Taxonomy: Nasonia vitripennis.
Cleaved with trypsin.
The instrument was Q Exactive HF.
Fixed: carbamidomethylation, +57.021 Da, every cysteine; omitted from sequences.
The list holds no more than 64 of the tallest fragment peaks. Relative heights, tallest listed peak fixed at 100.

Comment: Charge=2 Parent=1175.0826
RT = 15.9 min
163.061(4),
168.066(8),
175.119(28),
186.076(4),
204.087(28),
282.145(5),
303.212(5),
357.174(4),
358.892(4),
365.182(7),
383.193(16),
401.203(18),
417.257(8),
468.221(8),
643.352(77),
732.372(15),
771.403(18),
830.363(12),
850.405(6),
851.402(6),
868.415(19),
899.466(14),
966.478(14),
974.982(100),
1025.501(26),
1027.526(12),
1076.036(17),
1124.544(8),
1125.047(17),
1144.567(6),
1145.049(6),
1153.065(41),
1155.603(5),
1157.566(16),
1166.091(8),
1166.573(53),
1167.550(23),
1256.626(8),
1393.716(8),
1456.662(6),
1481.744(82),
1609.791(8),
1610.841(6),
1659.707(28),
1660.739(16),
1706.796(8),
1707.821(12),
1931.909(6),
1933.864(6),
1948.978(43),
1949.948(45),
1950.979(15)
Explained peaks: y1 +R (175.119) | y2 +K (303.212) | y3 +N (417.257) | y5 +PE (643.352) | y6 +Q (771.403) | y7 +Q (899.466) | y8 +Q (1027.526) | y9 +Q (1155.603) | y10 +T (1256.626) | y12 +PQ (1481.744) | y13 +Q (1609.791) | y17 (1948.978) | y17^2 (974.982) | y18^2 +T (1025.501) | y19^2 +T (1076.036) | y20^2 +P (1124.544) | b4 (401.203) | b9 (868.415) | b16 (1706.796) | y12-18^2 (732.372) | y17-17 (1931.909) | y17-17^2 (966.478) | b3-18 (282.145) | b4-18 (383.193) | b9-18 (850.405) | b9-17 (851.402) | precursor-18^2 (1166.091) | precursor-17^2 (1166.573) | internal-TTPG (357.174) | internal-PGGQQ (468.221) | y20^2 isotope (1125.047)
Leading candidate: TPTTPGGQQPQTQQQQPENKR, 99%
Mods: none
Formula: C96H157N33O36
Calculated mass: 2348.1469 Da
Mass error: +1.6 ppm
Matched intensity: 69%
Backbone bonds with an ion: 15 of 20
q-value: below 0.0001
Protein: Serine/threonine-protein phosphatase (100118015, A0A7M7IWT6)
Protein positions: 507-527
Organism: Nasonia vitripennis
Precursor neutral mass: 2348.151 Da
Stretches of unproven order: P5-Q8, P10-Q11, P17-E18